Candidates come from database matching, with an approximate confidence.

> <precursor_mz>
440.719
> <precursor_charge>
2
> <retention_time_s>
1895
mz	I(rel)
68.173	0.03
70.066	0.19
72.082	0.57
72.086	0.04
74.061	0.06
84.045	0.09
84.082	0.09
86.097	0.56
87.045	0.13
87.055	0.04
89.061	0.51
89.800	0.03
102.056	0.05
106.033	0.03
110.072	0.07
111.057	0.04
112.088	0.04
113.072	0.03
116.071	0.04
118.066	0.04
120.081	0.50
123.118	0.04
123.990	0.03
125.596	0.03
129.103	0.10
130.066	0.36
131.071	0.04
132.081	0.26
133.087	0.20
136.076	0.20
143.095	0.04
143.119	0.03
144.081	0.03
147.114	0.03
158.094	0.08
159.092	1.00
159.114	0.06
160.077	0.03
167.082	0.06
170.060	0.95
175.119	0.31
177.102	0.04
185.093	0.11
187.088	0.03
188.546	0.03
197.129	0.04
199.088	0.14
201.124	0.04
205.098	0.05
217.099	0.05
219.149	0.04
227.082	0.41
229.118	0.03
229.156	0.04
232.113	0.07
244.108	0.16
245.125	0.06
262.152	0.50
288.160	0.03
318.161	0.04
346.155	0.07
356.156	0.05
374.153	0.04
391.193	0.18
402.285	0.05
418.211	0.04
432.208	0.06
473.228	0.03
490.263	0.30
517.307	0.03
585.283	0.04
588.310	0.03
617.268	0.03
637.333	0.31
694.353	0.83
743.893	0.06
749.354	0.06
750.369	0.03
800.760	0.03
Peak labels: y1 at 175.119, y2 at 262.152, y3 at 391.193, y4 at 490.263, y5 at 637.333, y6 at 694.353, b2 at 244.108, y1-NH3 at 158.094, y2-NH3 at 245.125, prec-NH3++ at 432.208, int(GF-CO) at 177.102, int(VE-CO) at 201.124, int(GF) at 205.098, int(VE) at 229.118, V immonium at 72.082, E-H2O immonium at 84.045, E immonium at 102.056, R-NH3 immonium at 112.088, F immonium at 120.081, W immonium at 159.092
Candidate: WGFVESR (99%)
PTMs: none; Chemical formula: C41H57N11O11; Theoretical neutral mass: 879.4239 Da; Matched intensity: 46%; Bond coverage: 6 of 6; Neutral mass: 879.423 Da

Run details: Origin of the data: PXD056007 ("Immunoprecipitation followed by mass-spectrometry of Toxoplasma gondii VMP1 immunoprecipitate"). The sample is from Toxoplasma gondii RH. Experimental condition: strain: RH TIR1; material: tachyzoites grown in human foreskin fibroblasts; genotype: VMP1 auxin-inducible degron, HA-tagged; treatment: no auxin (IAA); time: 48 h post-infection; extract: anti-HA immunoprecipitate. The proteins underwent trypsin digestion. Recorded with HCD fragmentation (instrument: Q Exactive HF).